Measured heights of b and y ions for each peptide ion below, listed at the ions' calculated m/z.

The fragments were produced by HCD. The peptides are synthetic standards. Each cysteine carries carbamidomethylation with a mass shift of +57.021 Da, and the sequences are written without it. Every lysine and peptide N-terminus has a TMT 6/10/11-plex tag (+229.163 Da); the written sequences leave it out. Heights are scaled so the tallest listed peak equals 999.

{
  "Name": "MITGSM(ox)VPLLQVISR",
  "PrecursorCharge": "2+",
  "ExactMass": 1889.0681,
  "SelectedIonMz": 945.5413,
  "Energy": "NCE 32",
  "ions": [[175.1190, 250, "y1"], [262.1510, 100, "y2"], [361.2107, 999, "b1"], [375.2350, 80, "y3"], [463.2951, 60, "y8++"], [474.2948, 959, "b2"], [575.3424, 400, "b3"], [602.3621, 130, "y5"], [632.3639, 160, "b4"], [715.4461, 100, "y6"], [719.3959, 240, "b5"], [866.4313, 240, "b6"], [925.5829, 759, "y8"], [965.4998, 480, "b7"], [1024.6514, 200, "y9"], [1171.6868, 50, "y10"], [1175.6366, 90, "b9"], [1258.7188, 60, "y11"], [1288.7206, 100, "b10"], [1315.7402, 180, "y12"], [1416.7880, 400, "y13"], [1515.8477, 70, "b12"], [1529.8719, 180, "y14"]]
}

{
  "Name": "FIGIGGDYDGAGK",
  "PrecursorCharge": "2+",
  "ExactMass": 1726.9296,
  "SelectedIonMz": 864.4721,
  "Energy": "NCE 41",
  "ions": [[376.2757, 200, "y1"], [377.2386, 999, "b1"], [433.2972, 280, "y2"], [490.3227, 300, "b2"], [504.3343, 90, "y3"], [547.3442, 549, "b3"], [561.3558, 559, "y4"], [660.4282, 100, "b4"], [676.3827, 90, "y5"], [717.4497, 50, "b5"], [774.4711, 20, "b6"], [839.4460, 110, "y6"], [889.4981, 100, "b7"], [954.4730, 20, "y7"], [1011.4944, 30, "y8"], [1068.5159, 70, "y9"], [1167.5884, 50, "b9"], [1181.6000, 10, "y10"], [1224.6099, 20, "b10"], [1238.6215, 40, "y11"], [1351.7056, 20, "y12"], [1352.6685, 10, "b12"]]
}

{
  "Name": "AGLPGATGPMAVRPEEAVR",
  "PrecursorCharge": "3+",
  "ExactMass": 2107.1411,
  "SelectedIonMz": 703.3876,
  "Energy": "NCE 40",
  "ions": [[175.1190, 949, "y1"], [274.1874, 50, "y2"], [301.2073, 270, "b1"], [345.2245, 310, "y3"], [350.6848, 30, "y6++"], [358.2288, 849, "b2"], [428.7354, 20, "y7++"], [471.3128, 999, "b3"], [474.2671, 220, "y4"], [478.2696, 20, "y8++"], [513.7881, 30, "y9++"], [568.3656, 20, "b4"], [603.3097, 30, "y5"], [625.3871, 400, "b5"], [627.8348, 50, "y11++"], [656.3455, 90, "y12++"], [696.4242, 200, "b6"], [700.3624, 539, "y6"], [704.9003, 40, "b13++"], [706.8694, 40, "y13++"], [742.3879, 30, "y14++"], [753.4266, 30, "b14++"], [770.8987, 60, "y15++"], [797.4719, 120, "b7"], [817.9479, 40, "b15++"], [819.4250, 599, "y16++"], [854.4933, 310, "b8"], [856.4636, 20, "y7"], [875.9670, 30, "y17++"], [882.4692, 130, "b16++"], [904.4778, 140, "y18++"], [917.9878, 70, "b17++"], [955.5320, 20, "y8"], [967.5220, 100, "b18++"], [1082.5865, 20, "b10"], [1153.6237, 20, "b11"], [1254.6624, 10, "y11"], [1311.6838, 20, "y12"], [1412.7314, 10, "y13"], [1637.8428, 20, "y16"], [1750.9269, 10, "y17"]]
}